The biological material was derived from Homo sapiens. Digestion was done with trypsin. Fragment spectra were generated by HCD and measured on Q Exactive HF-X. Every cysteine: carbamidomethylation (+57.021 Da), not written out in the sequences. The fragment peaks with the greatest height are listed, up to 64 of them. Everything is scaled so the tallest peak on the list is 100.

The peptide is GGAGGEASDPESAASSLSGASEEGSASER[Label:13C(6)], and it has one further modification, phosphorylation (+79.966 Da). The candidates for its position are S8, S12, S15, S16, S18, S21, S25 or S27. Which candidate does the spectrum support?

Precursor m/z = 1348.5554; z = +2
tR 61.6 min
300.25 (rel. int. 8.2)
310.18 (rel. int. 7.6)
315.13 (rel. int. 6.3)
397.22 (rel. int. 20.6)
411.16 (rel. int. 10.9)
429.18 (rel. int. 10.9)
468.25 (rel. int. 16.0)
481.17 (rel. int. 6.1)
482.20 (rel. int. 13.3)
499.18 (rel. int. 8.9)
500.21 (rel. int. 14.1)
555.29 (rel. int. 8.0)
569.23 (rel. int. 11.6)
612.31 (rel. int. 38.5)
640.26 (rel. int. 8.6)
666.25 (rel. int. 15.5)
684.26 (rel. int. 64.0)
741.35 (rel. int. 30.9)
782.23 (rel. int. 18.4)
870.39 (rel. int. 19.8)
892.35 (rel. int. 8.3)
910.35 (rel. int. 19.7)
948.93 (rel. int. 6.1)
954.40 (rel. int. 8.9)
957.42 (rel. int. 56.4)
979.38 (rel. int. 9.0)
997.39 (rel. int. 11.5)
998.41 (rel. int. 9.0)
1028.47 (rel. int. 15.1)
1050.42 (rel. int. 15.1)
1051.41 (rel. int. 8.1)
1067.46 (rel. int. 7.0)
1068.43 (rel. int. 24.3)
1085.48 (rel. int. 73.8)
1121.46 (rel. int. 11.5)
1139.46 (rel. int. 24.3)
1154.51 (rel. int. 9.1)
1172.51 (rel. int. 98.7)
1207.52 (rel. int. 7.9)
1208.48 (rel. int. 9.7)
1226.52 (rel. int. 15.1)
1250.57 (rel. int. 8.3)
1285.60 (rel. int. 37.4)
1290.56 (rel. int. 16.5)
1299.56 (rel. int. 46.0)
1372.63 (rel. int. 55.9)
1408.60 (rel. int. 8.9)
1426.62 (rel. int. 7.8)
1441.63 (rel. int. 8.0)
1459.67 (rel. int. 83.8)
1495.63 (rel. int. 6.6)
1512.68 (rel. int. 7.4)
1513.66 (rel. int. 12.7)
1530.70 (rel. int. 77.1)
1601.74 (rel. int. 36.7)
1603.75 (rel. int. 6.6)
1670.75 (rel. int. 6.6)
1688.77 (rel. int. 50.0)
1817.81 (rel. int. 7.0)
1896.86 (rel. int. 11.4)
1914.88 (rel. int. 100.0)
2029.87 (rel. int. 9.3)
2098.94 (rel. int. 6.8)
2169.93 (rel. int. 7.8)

The modification must be on S8, not on S12, to fit b9 at 782.23, y18 at 1688.77 and y20 at 1914.88. y15 at 1459.67, y16 at 1530.70 and y20 at 1914.88 can be matched with the modification on S8, but not with it on S15. Agreement with y15 at 1459.67, y16 at 1530.70 and y20 at 1914.88 is found for S8 but not for S16. It sits on S8: GGAGGEAS[Phospho]DPESAASSLSGASEEGSASER[Label:13C(6)].

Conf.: 0.99
Peak identities:
310.18,y2
397.22,y3
468.25,y4
555.29,y5
612.31,y6
741.35,y7
870.39,y8
957.42,y9
1085.48,y11
1172.51,y12
1285.60,y13
1372.63,y14
1459.67,y15
1530.70,y16
1601.74,y17
1688.77,y18
1817.81,y19
1914.88,y20
2029.87,y21
429.18,b6
500.21,b7
782.23,b9
1067.46,y11-H2O
1154.51,y12-H2O
1512.68,y16-H2O
1670.75,y18-H2O
1896.86,y20-H2O
948.93,y20-H2O^2
411.16,b6-H2O
482.20,b7-H2O
569.23,b8-H3PO4
684.26,b9-H3PO4
910.35,b11-H3PO4
997.39,b12-H3PO4
1068.43,b13-H3PO4
1139.46,b14-H3PO4
1426.62,b17-H3PO4
1513.66,b18-H3PO4
1299.56,precursor-H3PO4^2
315.13,internal AGGE